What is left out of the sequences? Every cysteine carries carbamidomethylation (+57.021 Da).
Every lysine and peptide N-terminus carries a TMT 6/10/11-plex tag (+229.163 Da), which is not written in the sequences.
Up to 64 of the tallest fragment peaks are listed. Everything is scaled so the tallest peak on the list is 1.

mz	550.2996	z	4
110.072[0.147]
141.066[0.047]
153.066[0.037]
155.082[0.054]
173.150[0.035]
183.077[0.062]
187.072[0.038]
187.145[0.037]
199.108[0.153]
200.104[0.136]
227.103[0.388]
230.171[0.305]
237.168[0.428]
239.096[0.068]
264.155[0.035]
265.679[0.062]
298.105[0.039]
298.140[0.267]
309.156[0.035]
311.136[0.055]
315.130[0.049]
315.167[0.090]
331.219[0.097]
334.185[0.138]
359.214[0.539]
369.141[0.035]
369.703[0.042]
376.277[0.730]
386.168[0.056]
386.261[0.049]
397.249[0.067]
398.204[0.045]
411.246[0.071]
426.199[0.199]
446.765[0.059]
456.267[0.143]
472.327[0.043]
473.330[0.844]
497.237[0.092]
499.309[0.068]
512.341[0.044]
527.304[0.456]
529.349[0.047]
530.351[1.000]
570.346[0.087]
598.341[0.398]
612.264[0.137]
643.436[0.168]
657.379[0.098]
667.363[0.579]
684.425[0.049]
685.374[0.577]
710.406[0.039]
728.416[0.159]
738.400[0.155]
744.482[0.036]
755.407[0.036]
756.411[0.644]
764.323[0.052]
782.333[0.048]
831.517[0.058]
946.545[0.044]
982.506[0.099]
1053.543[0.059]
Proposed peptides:
1) EPAASAPEAQAN[Deamidated]STLGPK [90%]
2) EPAASAPEAQ[Deamidated]ANSTLGPK [10%]
Modifications: deamidation on N12
Molecular formula: C89[13C]8H158N22[15N]2O33
Theoretical neutral mass: 2197.1632 Da
Explained intensity: 87%
Source protein: Protein disulfide-isomerase A2 (Pdia2, D3Z6P0)
Residues: 507-524
Organism: Mus musculus
Observed mass: 2197.169 Da
Residues the ladder does not order: P7-E8, Q10-A11
Assigned peaks under the best match:
530.35	y3
473.33	y2
376.28	y1
756.41	b6
667.36	b5-H2O
685.37	b5
359.21	b1
527.30	b3
237.17	y2^2+
598.34	b4
227.10	int. PE
230.17	whole tag
298.14	int. APE
426.20	int. PEAQ
643.44	y4
728.42	a6
738.40	b6-H2O
199.11	int. PE-CO
456.27	b2
612.26	int. PEAQAN[Deamidated]
200.10	int. AQ
982.51	b8
657.38	a5
331.22	a1
497.24	int. PEAQA
570.35	a4
499.31	a3
265.68	y3^2+
1053.54	b9
831.52	y6
386.17	int. AQAN[Deamidated]
155.08	int. GP
315.13	int. QAN[Deamidated]
398.20	int. PAASA
946.55	y7
512.34	y3-H2O
187.07	int. AN[Deamidated]
744.48	y5

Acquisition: Taxon: Mus musculus. Experimental condition: strain: C57BL/6J; material: pancreatic islets.